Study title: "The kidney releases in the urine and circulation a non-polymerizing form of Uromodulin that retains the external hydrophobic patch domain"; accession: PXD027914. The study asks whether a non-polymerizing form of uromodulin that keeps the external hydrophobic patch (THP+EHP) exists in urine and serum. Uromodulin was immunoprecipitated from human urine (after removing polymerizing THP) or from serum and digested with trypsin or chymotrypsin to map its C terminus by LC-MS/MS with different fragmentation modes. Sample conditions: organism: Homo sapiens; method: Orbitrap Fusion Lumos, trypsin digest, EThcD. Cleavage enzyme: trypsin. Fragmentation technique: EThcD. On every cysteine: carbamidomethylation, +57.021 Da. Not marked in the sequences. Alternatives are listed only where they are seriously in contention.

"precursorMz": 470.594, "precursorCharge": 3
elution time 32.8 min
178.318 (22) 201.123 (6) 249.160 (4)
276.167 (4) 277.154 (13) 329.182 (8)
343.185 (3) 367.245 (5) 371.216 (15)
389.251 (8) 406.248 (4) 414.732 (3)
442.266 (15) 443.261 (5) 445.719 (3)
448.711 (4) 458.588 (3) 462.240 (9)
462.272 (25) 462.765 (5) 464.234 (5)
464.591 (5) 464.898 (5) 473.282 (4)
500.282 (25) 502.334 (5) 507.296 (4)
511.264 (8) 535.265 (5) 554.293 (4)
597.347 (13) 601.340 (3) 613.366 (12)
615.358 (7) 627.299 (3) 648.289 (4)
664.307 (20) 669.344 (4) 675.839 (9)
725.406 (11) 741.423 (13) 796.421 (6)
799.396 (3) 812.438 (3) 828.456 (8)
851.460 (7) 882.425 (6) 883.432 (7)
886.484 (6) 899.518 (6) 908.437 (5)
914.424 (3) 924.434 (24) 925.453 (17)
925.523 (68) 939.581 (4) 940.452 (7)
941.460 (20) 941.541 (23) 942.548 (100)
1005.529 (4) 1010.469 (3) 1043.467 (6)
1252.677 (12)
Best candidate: KLM(ox)TTTSELITR
Confidence: confident, 99%
Next best: none
PTMs: oxidation on M3
Calculated monoisotopic mass: 1408.7596 Da
Bonds covered: 7 of 11
Precursor neutral mass: 1408.760 Da
Annotation: y2 276.167, y3 389.251, y4 502.334, z5 615.358, z9 1005.529, b8 908.437, b9^2 511.264, c3 406.248, c4 507.296, c7 796.421, c11 1252.677, y5-H2O 613.366, b8-H2O^2 445.719, precursor-H2O^3 464.591